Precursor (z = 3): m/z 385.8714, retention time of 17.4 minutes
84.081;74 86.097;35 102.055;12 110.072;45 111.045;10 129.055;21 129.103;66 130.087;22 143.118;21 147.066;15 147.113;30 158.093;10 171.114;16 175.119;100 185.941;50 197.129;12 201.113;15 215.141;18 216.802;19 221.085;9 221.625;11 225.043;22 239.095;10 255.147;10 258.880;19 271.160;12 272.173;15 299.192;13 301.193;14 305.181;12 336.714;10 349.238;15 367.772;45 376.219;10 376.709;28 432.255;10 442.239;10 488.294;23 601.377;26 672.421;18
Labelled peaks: y1 +K (147.113), y3 +SA (305.181), y4 +H (442.239), y4^2+ (221.625), y5^2+ +V (271.160), y1-H2O (129.103), y1-NH3 (130.087), K-NH3 immonium (84.081), L/I immonium (86.097), E immonium (102.055), H immonium (110.072)
Possible peptides:
1. KELEDVHSAK (fairly confident)
PTMs: none
Calculated monoisotopic mass: 1154.5932 Da
Explained intensity: 35%
Cleavages seen: 4 of 9
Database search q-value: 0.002
Protein match: Elongator complex protein 4 (Elp4, Q9ER73)
Location: 139-148
Organism: Mus musculus
Precursor neutral mass: 1154.592 Da

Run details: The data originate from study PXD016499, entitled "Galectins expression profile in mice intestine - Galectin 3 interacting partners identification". Biological source: Mus musculus. Sample conditions: strain: C57BL/6; material: jejunum enterocytes. The protease used was trypsin. These are HCD spectra.